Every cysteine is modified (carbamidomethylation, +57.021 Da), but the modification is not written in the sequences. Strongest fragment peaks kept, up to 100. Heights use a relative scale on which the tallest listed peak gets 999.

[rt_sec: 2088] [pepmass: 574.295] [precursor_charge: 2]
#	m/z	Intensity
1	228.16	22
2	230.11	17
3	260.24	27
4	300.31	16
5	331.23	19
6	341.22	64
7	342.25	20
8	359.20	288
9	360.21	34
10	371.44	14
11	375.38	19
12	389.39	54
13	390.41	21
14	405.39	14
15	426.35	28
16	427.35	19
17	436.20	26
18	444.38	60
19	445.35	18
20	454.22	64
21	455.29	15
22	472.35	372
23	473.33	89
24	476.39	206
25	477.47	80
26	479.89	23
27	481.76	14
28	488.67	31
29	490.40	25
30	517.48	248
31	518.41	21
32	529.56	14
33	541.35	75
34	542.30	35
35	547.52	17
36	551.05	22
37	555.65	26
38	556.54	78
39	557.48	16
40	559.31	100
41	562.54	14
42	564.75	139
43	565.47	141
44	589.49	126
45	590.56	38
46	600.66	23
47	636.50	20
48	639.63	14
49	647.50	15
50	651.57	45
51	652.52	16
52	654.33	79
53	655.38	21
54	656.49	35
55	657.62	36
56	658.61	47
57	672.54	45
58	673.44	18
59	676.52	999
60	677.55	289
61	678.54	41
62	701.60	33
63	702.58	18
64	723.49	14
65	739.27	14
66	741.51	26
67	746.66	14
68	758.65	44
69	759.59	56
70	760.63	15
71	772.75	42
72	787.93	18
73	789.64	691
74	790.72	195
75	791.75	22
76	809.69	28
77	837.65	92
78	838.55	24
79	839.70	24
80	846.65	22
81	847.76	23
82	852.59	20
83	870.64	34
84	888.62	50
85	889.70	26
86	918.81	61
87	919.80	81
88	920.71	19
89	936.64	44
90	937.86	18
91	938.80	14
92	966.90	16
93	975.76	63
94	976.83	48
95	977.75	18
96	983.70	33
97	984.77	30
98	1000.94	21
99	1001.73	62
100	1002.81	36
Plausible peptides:
1) DGGEISISELK 99%
Molecular formula: C48H82N12O20; Calculated monoisotopic mass: 1146.5768 Da; Matched intensity: 67%; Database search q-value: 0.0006; Cleavage: one end was not made by the enzyme; Order not shown by the fragments: D1-G2, G3-E4
Assignments: y2 (260.24), b4-H2O (341.22), b4 (359.20), b4 M+1 (360.21), y3 (389.39), a5 (444.38), b5-H2O (454.22), b5-H2O M+1 (455.29), b5 (472.35), b5 M+1 (473.33), y4 (476.39), y4 M+1 (477.47), b6-H2O (541.35), b6-H2O M+1 (542.30), b6 (559.31), prec-H2O++ (565.47), y5 (589.49), y5 M+1 (590.56), b7 (672.54), b7 M+1 (673.44), y6 (676.52), y6 M+1 (677.55), b8-H2O (741.51), b8 (759.59), b8 M+1 (760.63), y7 (789.64), y7 M+1 (790.72), b9 (888.62), b9 M+1 (889.70), y9 (975.76), y9 M+1 (976.83), b10 (1001.73), b10 M+1 (1002.81)

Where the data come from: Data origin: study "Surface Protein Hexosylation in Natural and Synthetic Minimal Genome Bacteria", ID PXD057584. Species in the dataset: Mycoplasmoides genitalium G37 and Mycoplasma mycoides subsp. capri str. GM12. Sample conditions: strain: JCVI-Syn3A; material: membrane-enriched cell fraction; genotype: synthetic minimal genome; medium: SP4 medium with 3 mg/mL maltose; time: stationary phase; extract: trypsin/Lys-C digest, C18 cleanup. Enzymatic digestion was performed using trypsin. The instrument was LTQ Orbitrap Velos Pro. Fragments were measured at unit resolution, so match them within 0.5 m/z.